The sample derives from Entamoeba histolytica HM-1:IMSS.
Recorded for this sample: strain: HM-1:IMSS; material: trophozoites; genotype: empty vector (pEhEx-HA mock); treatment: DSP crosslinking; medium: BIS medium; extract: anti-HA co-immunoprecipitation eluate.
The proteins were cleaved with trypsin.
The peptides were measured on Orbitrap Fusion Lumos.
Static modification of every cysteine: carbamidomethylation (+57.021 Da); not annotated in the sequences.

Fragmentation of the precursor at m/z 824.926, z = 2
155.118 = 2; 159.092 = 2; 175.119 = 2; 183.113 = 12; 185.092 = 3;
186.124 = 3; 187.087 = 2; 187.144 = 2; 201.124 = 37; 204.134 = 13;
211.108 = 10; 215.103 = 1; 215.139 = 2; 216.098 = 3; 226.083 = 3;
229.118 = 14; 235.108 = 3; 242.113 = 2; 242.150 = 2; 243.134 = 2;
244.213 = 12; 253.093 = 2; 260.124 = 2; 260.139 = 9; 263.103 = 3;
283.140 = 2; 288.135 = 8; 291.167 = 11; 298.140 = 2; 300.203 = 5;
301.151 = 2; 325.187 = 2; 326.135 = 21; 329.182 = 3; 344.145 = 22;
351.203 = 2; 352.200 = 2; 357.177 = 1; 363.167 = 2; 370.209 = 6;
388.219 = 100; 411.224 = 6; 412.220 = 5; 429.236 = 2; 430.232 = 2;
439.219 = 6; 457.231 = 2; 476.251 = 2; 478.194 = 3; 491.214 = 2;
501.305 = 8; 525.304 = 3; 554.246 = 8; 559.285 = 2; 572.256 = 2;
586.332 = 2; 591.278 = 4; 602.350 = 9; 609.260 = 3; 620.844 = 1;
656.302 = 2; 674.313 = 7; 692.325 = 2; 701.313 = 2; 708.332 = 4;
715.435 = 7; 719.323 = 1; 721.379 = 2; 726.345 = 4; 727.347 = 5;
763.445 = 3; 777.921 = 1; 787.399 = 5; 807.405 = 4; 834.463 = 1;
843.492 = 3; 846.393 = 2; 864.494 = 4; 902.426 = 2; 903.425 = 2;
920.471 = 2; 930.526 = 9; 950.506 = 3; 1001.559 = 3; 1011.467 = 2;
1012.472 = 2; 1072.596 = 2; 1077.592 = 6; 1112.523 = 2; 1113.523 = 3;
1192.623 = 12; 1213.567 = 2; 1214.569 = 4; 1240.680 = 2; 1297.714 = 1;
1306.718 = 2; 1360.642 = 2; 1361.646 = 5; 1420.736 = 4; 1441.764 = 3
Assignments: int. PS at 185.09, y2-H2O at 186.12, int. IT-CO at 187.14, a2 at 201.12, y2 at 204.13, b2-H2O at 211.11, int. VD at 215.10, int. IT at 215.14, int. SQ at 216.10, b2 at 229.12, int. FS at 235.11, int. PSG at 242.11, int. QI at 242.15, int. DF at 263.10, y3 at 291.17, b3-H2O at 326.14, int. SQI at 329.18, b3 at 344.15, int. FSQ at 363.17, y4-H2O at 370.21, y4 at 388.22, a4 at 429.24, int. SQIT at 430.23, b4-H2O at 439.22, b4 at 457.23, int. FSQI at 476.25, int. DFSQ at 478.19, int. DIDF at 491.21, y5 at 501.31, b5-H2O at 554.25, b5 at 572.26, y6 at 602.35, b6-H2O at 701.31, y7 at 715.44, b6 at 719.32, y8 at 843.49, y9 at 930.53, y10 at 1077.59, y11 at 1192.62, y13 at 1420.74
Matches:
1. EVDIDFSQITIPSGK - very strong
Modified residues: none; Elemental formula: C73H117N17O26; Calculated mass: 1647.8356 Da; Explained intensity: 65%; Cleavages seen: 12 of 14; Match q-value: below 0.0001; From protein: Uncharacterized protein (EHI_104740, C4LZ82); Protein's organism: Entamoeba histolytica; Observed mass: 1647.837 Da; Residues whose order the peaks leave open: E1-V2, G14-K15